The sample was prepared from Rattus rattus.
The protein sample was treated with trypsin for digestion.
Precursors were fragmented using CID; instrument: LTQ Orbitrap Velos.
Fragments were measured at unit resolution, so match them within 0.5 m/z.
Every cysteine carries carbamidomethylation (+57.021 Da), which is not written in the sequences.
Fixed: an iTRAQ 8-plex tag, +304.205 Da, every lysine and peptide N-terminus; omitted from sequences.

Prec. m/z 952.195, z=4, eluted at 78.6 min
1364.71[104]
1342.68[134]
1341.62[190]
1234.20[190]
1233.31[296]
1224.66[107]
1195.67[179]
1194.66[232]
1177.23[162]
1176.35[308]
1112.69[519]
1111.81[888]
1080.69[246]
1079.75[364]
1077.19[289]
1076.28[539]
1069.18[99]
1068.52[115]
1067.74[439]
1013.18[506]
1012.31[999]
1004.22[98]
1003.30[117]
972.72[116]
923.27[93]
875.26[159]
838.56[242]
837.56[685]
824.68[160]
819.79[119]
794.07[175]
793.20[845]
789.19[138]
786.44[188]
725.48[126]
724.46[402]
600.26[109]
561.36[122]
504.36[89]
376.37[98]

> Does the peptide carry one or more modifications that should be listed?
No.

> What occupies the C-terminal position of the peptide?
R, arginine.

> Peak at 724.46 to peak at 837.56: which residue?
Spacing 113.10 -> leucine or isoleucine (L/I), residue mass 113.08.

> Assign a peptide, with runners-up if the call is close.
AGAGYILEDFNEAQCNTAYQCLLIADQHCR 99%

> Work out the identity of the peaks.
600.26 (y4+); 786.44 (y6+); 789.19 (y12++); 824.68 (y13++); 875.26 (y14++); 1012.31 (y16++); 1076.28 (y17++); 1111.81 (y18++); 1176.35 (y19++); 1233.31 (y20++); 376.37 (b1+); 504.36 (b3+); 561.36 (b4+); 724.46 (b5+); 837.56 (b6+); 1079.75 (b8+); 1194.66 (b9+); 972.72 (b15++); 725.48 (b5+ iso1); 838.56 (b6+ iso1); 1080.69 (b8+ iso1); 1195.67 (b9+ iso1)

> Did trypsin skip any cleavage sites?
Zero missed sites.

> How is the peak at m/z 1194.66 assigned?
The peak at m/z 1194.66 is b9+: the first 9 residues (AGAGYILED), charge 1+.

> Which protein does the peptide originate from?
TP53-binding protein 1 (Tp53bp1, F1M842, Rattus norvegicus), residues 1782 to 1811 (other genes whose proteins hold it: 1).